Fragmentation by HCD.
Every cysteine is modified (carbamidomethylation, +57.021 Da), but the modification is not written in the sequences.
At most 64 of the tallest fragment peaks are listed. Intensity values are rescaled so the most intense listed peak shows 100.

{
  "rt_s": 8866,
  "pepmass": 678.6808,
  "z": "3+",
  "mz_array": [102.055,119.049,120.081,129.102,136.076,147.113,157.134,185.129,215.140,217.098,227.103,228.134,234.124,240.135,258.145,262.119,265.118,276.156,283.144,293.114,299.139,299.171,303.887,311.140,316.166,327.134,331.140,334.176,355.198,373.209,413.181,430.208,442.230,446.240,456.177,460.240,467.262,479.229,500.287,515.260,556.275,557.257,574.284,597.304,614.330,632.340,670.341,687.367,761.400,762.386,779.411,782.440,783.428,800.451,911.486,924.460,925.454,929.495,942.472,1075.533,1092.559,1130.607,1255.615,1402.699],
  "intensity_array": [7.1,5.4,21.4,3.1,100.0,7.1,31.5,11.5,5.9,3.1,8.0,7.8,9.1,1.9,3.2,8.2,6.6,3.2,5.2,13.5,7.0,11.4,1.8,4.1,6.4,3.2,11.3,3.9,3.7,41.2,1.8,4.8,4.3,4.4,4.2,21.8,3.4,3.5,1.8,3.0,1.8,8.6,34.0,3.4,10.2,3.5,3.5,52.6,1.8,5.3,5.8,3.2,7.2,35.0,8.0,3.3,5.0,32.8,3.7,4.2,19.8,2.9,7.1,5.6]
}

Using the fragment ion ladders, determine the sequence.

The neutral mass of the precursor (m/z 678.6808, 3+) is 2033.021 Da.

y-ion series, C-terminus onward, starting at 19.018 (water plus a proton):
y1 147.113: +128.095 = K
y2 276.156: +129.043 = E
y3 373.209: +97.053 = P
y4 460.240: +87.031 = S
y5 574.284: +114.044 = N
y6 687.367: +113.083 = L/I
y7 800.451: +113.084 = L/I
y8 929.495: +129.044 = E
y9 1092.559: +163.064 = Y
y10 1255.615: +163.056 = Y
y11 1402.699: +147.084 = F
MH+ - last y ion: 631.33 = a stretch that the mass alone does not identify

b series read N-terminus first; origin at a proton (1.007):
b2 185.129: +184.122 = a gap that may be A + L/I (this step gives no order)
b3 299.171: +114.042 = N
b4 446.240: +147.069 = F
b6 632.340: +186.100 = a gap that may be S + V (this step gives no order)
b7 779.411: +147.071 = F
b8 942.472: +163.061 = Y

Partial sequence: <184.122>NF<186.100>FYYELLNSPEK. Mass does not tell L from I, so L stands for either.

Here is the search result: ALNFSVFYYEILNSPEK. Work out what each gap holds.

184.122 Da is AL, whose residues add up to 184.121.
186.100 Da is SV, whose residues add up to 186.100.
Total: 2033.015 Da calculated, 2033.021 Da from the precursor.

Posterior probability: 0.99
Peaks accounted for: imm E at 102.055 | imm F at 120.081 | y1-H2O at 129.102 | imm Y at 136.076 | y1 at 147.113 | a2 at 157.134 | b2 at 185.129 | int PE at 227.103 | int LN at 228.134 | int NF-CO at 234.124 | y2-H2O at 258.145 | int NF at 262.119 | int YE-CO at 265.118 | y2 at 276.156 | int FY-CO at 283.144 | int YE at 293.114 | int YY-CO at 299.139 | b3 at 299.171 | int FY at 311.140 | int FSV-H2O at 316.166 | int YY at 327.134 | int FSV at 334.176 | y3-H2O at 355.198 | y3 at 373.209 | y4-H2O at 442.230 | b4 at 446.240 | int YYE at 456.177 | y4 at 460.240 | b5-H2O at 515.260 | y5-H2O at 556.275 | y5-NH3 at 557.257 | y5 at 574.284 | b6-H2O at 614.330 | b6 at 632.340 | y6-NH3 at 670.341 | y6 at 687.367 | b7-H2O at 761.400 | b7-NH3 at 762.386 | b7 at 779.411 | y7-H2O at 782.440 | y7-NH3 at 783.428 | y7 at 800.451 | y8-H2O at 911.486 | b8-H2O at 924.460 | y15(2+) at 925.454 | y8 at 929.495 | b8 at 942.472 | y9-NH3 at 1075.533 | y9 at 1092.559 | y10 at 1255.615 | y11 at 1402.699